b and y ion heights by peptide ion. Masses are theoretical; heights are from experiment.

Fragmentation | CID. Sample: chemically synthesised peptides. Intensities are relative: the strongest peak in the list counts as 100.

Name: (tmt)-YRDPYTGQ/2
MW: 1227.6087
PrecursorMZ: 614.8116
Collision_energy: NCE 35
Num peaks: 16
204.10 3 y2
305.15 8 y3
393.23 4 b1
418.70 5 y7++
462.74 11 b5++
468.21 10 y4
513.27 19 b6++
541.78 30 b7++
549.33 18 b2
565.26 84 y5
664.36 100 b3
680.29 3 y6
836.39 3 y7
924.48 5 b5
1025.53 2 b6
1082.55 5 b7

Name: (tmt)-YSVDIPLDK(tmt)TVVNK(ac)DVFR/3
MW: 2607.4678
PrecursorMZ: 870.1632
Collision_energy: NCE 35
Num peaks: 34
322.19 1 y2
393.23 4 b1
421.26 16 y3
480.27 5 b2
536.28 2 y4
579.33 4 b3
694.36 63 b4
706.39 2 y5
738.94 100 y10++
745.44 7 b9++
795.96 12 b10++
807.45 19 b5
820.43 6 y6
845.49 10 b11++
853.00 3 y12++
895.03 9 b12++
901.52 28 y13++
904.50 1 b6
919.50 7 y7
952.05 5 b13++
958.06 72 y14++
1015.58 8 y15++
1017.58 3 b7
1018.57 7 y8
1037.10 3 b14++
1065.11 4 y16++
1094.62 40 b15++
1108.63 16 y17++
1119.62 8 y9
1132.61 30 b8
1144.15 8 b16++
1217.69 7 b17++
1476.87 2 y10
1802.04 2 y13

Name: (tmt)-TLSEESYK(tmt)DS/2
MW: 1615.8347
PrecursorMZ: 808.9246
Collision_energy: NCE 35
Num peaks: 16
331.22 4 b1
444.30 4 b2
531.33 3 b3
578.33 4 y3
660.38 7 b4
698.89 16 b8++
741.40 5 y4
756.40 100 b9++
789.42 8 b5
828.43 9 y5
876.45 4 b6
957.47 7 y6
1039.51 2 b7
1086.52 4 y7
1173.55 10 y8
1286.63 6 y9

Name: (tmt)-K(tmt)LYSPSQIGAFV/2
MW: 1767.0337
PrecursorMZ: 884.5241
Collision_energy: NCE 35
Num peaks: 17
506.30 1 y5
567.85 2 b6++
587.43 3 b1
631.88 32 b7++
688.42 37 b8++
700.51 2 b2
716.93 45 b9++
752.45 100 b10++
818.44 5 y8
825.98 63 b11++
863.58 7 b3
905.47 1 y9
950.61 9 b4
1134.69 2 b6
1262.75 6 b7
1375.83 2 b8
1503.89 1 b10

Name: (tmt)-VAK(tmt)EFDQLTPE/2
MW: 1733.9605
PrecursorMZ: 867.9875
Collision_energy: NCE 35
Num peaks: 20
329.24 2 b1
346.16 1 y3
517.33 2 b5++
574.84 47 b6++
587.30 5 y5
638.87 15 b7++
695.41 51 b8++
702.33 1 y6
745.93 100 b9++
757.53 2 b3
794.46 4 b10++
849.40 4 y7
886.58 2 b4
1033.64 1 b5
1148.67 14 b6
1276.73 2 b7
1335.70 1 y9
1389.81 5 b8
1406.74 1 y10
1490.86 8 b9

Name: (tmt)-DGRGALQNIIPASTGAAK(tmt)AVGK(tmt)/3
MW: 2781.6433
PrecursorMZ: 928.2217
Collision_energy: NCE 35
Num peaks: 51
345.20 10 b1
376.28 52 y1
402.22 19 b2
433.30 24 y2
464.26 10 b7++
480.83 10 y5++
516.35 19 y6++
521.29 43 b8++
532.37 19 y3
558.32 14 b3
577.83 71 b9++
580.38 10 y8++
603.40 33 y4
615.34 5 b4
630.91 14 y9++
634.37 48 b10++
674.42 14 y10++
682.90 10 b11++
686.38 5 b5
709.94 33 y11++
718.41 10 b12++
758.47 100 y12++
761.93 10 b13++
799.46 24 b6
812.45 10 b14++
815.01 52 y13++
840.97 19 b15++
871.55 29 y14++
876.48 67 b16++
912.00 24 b17++
960.66 19 y5
992.60 14 y16++
1031.70 24 y6
1041.56 19 b8
1049.14 14 y17++
1084.66 14 y18++
1090.63 48 b18++
1102.73 10 y7
1113.17 14 y19++
1126.15 24 b19++
1154.65 38 b9
1159.76 33 y8
1175.68 24 b20++
1191.22 62 y20++
1204.19 29 b21++
1219.73 29 y21++
1267.73 62 b10
1418.87 5 y11
1435.82 5 b12
1515.93 57 y12
1680.92 10 b15

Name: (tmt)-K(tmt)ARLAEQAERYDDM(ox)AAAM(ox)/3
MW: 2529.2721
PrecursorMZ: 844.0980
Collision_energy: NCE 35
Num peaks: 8
564.37 12 b6++
663.92 12 b8++
728.44 25 b9++
802.32 25 y14++
945.53 88 b12++
1003.05 100 b13++
1147.60 25 b16++
1183.12 25 b17++

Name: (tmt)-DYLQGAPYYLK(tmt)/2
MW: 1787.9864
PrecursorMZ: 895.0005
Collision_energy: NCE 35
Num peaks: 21
345.20 22 b1
376.28 33 y1
489.36 15 y2
508.26 23 b2
621.34 30 b3
652.42 19 y3
722.91 10 y10++
749.40 43 b4
806.42 40 b5
815.49 13 y4
877.46 86 b6
912.54 100 y5
974.51 4 b7
983.58 15 y6
1040.60 46 y7
1137.58 9 b8
1168.66 20 y8
1281.74 13 y9
1300.64 11 b9
1413.73 14 b10
1444.80 15 y10

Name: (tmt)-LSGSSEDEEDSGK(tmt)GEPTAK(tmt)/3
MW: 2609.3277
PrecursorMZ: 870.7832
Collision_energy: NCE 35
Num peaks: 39
343.25 7 b1
376.28 14 y1
430.29 6 b2
447.31 6 y2
487.31 3 b3
548.36 4 y3
574.34 6 b4
594.87 7 y7++
623.38 8 y8++
645.41 71 y4
661.37 5 b5
666.90 100 y9++
724.41 18 y10++
774.46 6 y5
788.93 16 y11++
790.41 13 b6
831.48 22 y6
853.45 58 y12++
890.44 17 b13++
905.44 48 b7
910.97 11 y13++
918.95 14 b14++
975.49 8 y14++
983.47 95 b15++
1019.00 6 y15++
1031.99 2 b16++
1034.48 9 b8
1062.52 7 y16++
1082.52 8 b17++
1091.03 17 y17++
1118.04 7 b18++
1134.55 27 y18++
1163.53 9 b9
1245.76 2 y8
1278.55 57 b10
1332.79 3 y9
1365.59 3 b11
1422.61 1 b12
1965.93 1 b15

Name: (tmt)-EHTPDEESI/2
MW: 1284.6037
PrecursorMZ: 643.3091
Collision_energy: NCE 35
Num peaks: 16
219.13 1 y2
348.18 1 y3
359.21 3 b1
405.20 11 b5++
469.72 20 b6++
477.22 3 y4
496.27 14 b2
534.25 100 b7++
577.76 72 b8++
597.32 49 b3
689.30 31 y6
790.35 7 y7
809.40 15 b5
927.41 1 y8
938.44 12 b6
1067.48 6 b7

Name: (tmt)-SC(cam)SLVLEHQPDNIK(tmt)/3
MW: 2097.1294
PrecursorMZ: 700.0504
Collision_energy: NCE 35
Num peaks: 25
376.28 10 y1
408.24 2 y5++
472.27 2 y6++
489.36 3 y2
540.80 6 y7++
578.31 24 b8++
603.40 14 y3
605.32 2 y8++
642.33 3 b9++
661.87 2 y9++
677.35 6 b4
690.86 4 b10++
718.43 3 y4
748.37 6 b11++
776.42 9 b5
805.40 4 b12++
815.48 100 y5
861.94 3 b13++
889.50 8 b6
891.47 2 y13++
943.54 5 y6
1018.54 23 b7
1080.60 1 y7
1155.60 6 b8
1283.66 1 b9

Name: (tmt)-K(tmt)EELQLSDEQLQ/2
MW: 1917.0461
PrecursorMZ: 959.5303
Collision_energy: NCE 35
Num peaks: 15
587.43 3 b1
600.37 9 b6++
643.89 6 b7++
701.40 62 b8++
716.47 5 b2
765.92 32 b9++
829.95 100 b10++
832.40 2 y7
845.51 9 b3
886.50 95 b11++
1086.66 8 b5
1199.74 9 b6
1286.77 3 b7
1401.80 5 b8
1530.84 5 b9

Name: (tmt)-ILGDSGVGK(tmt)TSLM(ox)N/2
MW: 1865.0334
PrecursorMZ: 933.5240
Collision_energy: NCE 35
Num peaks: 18
343.25 17 b1
456.34 12 b2
513.36 4 b3
628.39 100 b4
643.40 21 b9++
693.92 17 b10++
715.42 8 b5
737.44 17 b11++
772.44 12 b6
793.98 50 b12++
867.50 58 b13++
871.51 29 b7
995.54 17 y7
1238.66 42 y10
1285.79 8 b9
1353.69 4 y11
1410.71 8 y12
1523.79 8 y13

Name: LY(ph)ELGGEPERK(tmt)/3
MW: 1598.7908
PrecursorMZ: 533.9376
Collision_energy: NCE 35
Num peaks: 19
266.69 2 y2++
331.21 1 y3++
357.12 21 b2
376.28 9 y1
379.74 28 y4++
444.26 3 y5++
472.77 10 y6++
486.16 28 b3
501.28 100 y7++
557.82 20 y8++
599.25 9 b4
612.77 2 b10++
622.35 33 y9++
656.27 2 b5
661.42 1 y3
713.29 2 b6
743.86 35 y10++
758.47 1 y4
842.33 2 b7